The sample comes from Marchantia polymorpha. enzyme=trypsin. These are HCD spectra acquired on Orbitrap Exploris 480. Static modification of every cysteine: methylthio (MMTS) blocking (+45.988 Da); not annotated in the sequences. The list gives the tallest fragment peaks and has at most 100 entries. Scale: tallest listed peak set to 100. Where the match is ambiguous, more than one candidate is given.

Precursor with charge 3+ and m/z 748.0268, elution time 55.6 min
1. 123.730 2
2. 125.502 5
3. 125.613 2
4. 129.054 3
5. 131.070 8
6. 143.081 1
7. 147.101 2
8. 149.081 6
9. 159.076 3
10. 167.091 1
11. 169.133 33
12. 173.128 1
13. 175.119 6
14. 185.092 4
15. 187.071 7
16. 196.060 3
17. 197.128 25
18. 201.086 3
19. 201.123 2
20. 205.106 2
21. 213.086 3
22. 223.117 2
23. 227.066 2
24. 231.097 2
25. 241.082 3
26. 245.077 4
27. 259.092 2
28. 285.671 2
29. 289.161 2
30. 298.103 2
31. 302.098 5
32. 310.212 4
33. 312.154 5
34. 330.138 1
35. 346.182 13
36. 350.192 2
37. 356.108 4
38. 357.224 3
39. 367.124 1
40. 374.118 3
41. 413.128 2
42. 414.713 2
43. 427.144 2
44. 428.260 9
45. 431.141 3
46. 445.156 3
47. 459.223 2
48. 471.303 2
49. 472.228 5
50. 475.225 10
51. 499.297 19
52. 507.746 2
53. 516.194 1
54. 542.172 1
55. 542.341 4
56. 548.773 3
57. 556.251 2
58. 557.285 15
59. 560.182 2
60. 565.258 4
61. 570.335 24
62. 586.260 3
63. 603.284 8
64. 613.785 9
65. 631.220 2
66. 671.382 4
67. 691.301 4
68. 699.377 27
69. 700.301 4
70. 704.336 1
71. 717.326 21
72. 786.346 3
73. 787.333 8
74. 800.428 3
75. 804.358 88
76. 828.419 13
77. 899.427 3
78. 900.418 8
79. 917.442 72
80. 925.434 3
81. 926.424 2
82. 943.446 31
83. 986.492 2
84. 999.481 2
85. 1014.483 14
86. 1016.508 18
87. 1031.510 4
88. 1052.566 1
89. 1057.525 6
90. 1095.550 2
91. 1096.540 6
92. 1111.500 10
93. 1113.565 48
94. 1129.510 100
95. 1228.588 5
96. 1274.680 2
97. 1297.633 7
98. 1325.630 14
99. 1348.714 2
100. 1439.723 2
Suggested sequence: RSLAAAEEDADPVISNQEGNR
Posterior probability: 99%
Chemical formula: C90H148N30O37; Monoisotopic mass: 2241.0622 Da; Error: -1.6 ppm; Bond coverage: 18 of 20; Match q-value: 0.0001
Fragment ions: 143.081 internal AA; 159.076 internal DA-CO; 169.133 internal PV-CO; 173.128 internal SL-CO; 175.119 y1; 185.092 internal DP-CO; 187.071 internal DA; 197.128 internal PV; 201.086 internal AE; 201.123 internal SL; 213.086 internal DP; 227.066 internal ED-H2O; 231.097 internal EE-CO; 241.082 internal EE-H2O; 245.077 internal ED; 259.092 internal EE; 285.671 b6 2+; 289.161 y2; 302.098 internal DAD; 310.212 internal PVI; 312.154 internal DPV; 330.138 internal SNQ; 346.182 y3; 350.192 b7 2+; 356.108 internal EED-H2O; 357.224 b3; 374.118 internal EED; 414.713 b8 2+; 428.260 b4; 431.141 internal EDAD; 445.156 internal AEED; 459.223 y8 2+; 471.303 a5; 472.228 b9 2+; 475.225 y4; 499.297 b5; 507.746 b10 2+; 542.341 a6; 548.773 y10-NH3 2+; 556.251 b11-H2O 2+; 557.285 y10 2+; 565.258 b11 2+; 570.335 b6; 586.260 y5-NH3; 603.284 y5; 613.785 b12 2+; 671.382 a7; 699.377 b7; 700.301 y6-NH3; 717.326 y6; 786.346 y7-H2O; 787.333 y7-NH3; 800.428 a8; 804.358 y7; 828.419 b8; 899.427 y8-H2O; 900.418 y8-NH3; 917.442 y8; 925.434 b9-H2O; 926.424 b9-NH3; 943.446 b9; 986.492 a10; 999.481 y9-NH3; 1014.483 b10; 1016.508 y9; 1095.550 y10-H2O; 1096.540 y10-NH3; 1111.500 b11-H2O; 1113.565 y10; 1129.510 b11; 1228.588 y11; 1297.633 a13; 1325.630 b13